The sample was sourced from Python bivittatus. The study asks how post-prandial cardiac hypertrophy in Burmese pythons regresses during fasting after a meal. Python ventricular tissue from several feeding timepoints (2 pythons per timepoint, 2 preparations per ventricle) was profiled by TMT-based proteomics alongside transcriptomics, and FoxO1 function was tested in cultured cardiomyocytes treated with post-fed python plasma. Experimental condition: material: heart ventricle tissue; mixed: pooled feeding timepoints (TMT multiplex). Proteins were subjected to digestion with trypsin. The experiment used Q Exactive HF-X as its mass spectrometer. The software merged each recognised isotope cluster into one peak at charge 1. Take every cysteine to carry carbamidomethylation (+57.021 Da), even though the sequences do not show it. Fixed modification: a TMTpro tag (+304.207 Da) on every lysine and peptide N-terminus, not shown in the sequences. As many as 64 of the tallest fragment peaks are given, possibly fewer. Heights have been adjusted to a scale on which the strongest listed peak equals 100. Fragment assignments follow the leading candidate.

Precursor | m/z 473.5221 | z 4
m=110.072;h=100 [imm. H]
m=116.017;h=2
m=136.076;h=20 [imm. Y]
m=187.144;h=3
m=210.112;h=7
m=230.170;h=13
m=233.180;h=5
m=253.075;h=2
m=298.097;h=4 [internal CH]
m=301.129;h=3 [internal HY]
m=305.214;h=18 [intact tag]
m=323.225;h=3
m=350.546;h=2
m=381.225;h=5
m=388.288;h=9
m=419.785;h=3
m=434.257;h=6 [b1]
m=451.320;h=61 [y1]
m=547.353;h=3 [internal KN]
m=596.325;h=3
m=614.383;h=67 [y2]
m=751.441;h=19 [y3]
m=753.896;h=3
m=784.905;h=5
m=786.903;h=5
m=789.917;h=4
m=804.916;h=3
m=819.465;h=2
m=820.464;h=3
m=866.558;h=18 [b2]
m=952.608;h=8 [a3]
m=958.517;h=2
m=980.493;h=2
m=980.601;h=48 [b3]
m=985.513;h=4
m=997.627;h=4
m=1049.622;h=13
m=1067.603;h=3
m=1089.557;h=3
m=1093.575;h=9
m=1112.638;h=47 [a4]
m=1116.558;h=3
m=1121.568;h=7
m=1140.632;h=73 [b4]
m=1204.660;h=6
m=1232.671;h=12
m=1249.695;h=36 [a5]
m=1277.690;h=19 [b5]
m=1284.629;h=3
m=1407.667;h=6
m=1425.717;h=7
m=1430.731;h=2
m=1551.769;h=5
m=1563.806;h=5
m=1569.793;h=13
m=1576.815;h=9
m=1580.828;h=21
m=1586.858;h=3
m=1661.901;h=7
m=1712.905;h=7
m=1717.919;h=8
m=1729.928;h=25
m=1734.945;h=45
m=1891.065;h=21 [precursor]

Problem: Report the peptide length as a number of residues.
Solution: 7 amino acid residues.

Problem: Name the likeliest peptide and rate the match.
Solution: EKNCHYK
Reliability: 99%
Other possibilities: n/a